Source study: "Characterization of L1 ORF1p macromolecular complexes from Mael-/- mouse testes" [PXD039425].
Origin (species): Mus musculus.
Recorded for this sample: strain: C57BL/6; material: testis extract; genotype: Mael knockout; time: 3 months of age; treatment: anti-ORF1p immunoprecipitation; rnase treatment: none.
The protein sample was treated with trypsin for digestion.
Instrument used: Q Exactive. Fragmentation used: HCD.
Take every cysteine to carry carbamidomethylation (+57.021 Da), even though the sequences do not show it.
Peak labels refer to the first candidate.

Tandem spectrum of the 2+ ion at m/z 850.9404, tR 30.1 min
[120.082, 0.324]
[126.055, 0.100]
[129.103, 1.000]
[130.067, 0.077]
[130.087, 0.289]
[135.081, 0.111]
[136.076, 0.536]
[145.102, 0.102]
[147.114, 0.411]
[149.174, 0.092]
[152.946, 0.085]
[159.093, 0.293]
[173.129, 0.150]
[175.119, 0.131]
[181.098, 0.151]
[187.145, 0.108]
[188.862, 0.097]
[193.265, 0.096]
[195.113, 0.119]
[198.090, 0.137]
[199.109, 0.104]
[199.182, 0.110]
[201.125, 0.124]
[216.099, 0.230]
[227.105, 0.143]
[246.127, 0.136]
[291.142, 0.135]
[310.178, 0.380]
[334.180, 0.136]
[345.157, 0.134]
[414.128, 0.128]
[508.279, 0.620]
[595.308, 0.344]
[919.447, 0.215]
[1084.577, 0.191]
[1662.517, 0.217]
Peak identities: y1 147.11, y2 310.18, y4 508.28, y5 595.31, y9 1084.58, y1-H2O 129.10, y1-NH3 130.09, b2-NH3 199.11, internal LS-CO 173.13, internal SQ-H2O 198.09, internal LS 201.13, internal SQ 216.10, immonium Y 136.08, immonium W 159.09
Best candidate: KSQSWYNVLSPTYK
P(correct): 90%
Mods: none; Elemental formula: C79H117N19O23; Monoisotopic mass: 1699.8570 Da; Matched intensity: 62%; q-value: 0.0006; Protein: Protein Aster-B (Gramd1b, Q80TI0); Location: 79-92; Taxon: Mus musculus; Observed mass: 1699.866 Da